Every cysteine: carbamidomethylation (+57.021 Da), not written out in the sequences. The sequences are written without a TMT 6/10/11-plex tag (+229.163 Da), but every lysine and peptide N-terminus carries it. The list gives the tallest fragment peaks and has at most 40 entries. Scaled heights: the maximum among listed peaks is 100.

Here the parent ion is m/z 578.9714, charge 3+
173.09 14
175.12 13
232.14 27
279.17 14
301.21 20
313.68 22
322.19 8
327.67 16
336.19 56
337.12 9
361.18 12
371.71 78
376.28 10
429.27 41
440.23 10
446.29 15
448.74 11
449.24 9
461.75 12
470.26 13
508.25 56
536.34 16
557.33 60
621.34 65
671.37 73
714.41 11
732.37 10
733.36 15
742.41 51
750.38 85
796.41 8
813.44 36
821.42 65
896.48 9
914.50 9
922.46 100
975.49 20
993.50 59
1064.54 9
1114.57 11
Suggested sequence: AQQNAATAEIFEGR (prob. 99%)
PTMs: only the fixed ones
Formula: C71[13C]4H120N21[15N]O25
Precursor error: +1.4 ppm
Explained intensity: 75%
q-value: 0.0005
Observed mass: 1733.892 Da
Interpreted peaks: 173.09 = internal AT | 175.12 = y1+ | 232.14 = y2+ | 301.21 = b1+ | 361.18 = y3+ | 429.27 = b2+ | 508.25 = y4+ | 557.33 = b3+ | 621.34 = y5+ | 671.37 = b4+ | 714.41 = a5+ | 732.37 = y6-H2O+ | 733.36 = y6-NH3+ | 742.41 = b5+ | 750.38 = y6+ | 796.41 = b6-NH3+ | 813.44 = b6+ | 821.42 = y7+ | 896.48 = b7-H2O+ | 914.50 = b7+ | 922.46 = y8+ | 975.49 = y9-H2O+ | 993.50 = y9+ | 1064.54 = y10+ | 1114.57 = b9+

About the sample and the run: The analysed material came from Chlamydomonas reinhardtii. Conditions of this sample: material: extracellular vesicles from culture medium. The sample was digested using trypsin. Acquired on Orbitrap Fusion with HCD.